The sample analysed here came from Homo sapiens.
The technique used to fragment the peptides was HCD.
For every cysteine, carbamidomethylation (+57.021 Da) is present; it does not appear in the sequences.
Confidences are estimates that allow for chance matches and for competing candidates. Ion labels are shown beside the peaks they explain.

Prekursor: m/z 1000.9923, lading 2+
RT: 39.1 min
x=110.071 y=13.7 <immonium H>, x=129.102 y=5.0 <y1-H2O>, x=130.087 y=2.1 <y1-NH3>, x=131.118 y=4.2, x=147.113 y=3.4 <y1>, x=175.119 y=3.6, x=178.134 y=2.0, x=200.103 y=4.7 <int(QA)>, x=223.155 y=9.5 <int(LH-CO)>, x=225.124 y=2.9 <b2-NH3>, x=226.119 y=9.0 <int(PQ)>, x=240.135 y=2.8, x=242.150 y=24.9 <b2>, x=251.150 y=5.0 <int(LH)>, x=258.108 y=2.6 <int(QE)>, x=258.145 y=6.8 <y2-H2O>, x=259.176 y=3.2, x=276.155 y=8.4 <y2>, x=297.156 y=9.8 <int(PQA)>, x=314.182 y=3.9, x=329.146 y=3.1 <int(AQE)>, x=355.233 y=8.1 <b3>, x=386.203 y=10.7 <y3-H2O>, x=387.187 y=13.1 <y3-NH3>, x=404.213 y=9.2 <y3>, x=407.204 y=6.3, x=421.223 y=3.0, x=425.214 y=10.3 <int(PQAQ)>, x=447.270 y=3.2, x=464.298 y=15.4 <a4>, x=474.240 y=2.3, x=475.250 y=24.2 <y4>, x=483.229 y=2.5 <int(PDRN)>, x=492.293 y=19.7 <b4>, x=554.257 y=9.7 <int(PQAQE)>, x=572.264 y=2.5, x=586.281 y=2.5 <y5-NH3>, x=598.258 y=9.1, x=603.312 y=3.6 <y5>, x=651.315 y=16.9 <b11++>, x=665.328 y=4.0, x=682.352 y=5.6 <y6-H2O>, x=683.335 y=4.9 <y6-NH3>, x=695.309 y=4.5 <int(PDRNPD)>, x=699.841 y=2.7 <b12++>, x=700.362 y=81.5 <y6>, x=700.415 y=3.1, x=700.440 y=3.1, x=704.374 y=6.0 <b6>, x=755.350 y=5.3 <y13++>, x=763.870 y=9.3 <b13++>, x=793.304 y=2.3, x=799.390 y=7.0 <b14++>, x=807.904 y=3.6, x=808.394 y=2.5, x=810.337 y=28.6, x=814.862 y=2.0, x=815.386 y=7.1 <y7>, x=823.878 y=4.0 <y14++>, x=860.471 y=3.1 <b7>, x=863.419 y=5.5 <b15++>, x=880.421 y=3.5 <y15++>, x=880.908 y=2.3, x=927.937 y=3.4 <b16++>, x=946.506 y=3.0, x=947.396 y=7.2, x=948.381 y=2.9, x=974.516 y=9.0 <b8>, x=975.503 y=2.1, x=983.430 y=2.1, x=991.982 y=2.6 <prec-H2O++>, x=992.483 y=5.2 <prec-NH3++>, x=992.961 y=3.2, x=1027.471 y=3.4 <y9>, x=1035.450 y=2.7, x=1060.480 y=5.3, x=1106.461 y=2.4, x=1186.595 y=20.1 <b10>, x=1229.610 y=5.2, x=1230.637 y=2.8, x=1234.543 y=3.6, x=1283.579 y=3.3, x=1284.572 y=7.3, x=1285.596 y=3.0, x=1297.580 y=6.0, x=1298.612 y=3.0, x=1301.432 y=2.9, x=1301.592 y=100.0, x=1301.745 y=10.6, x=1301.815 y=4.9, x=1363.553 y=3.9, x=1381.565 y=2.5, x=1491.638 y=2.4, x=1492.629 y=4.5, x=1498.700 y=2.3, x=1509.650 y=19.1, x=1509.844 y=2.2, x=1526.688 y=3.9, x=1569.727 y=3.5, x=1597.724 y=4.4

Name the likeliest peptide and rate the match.
LQLHPDRNPDDPQAQEK - 99%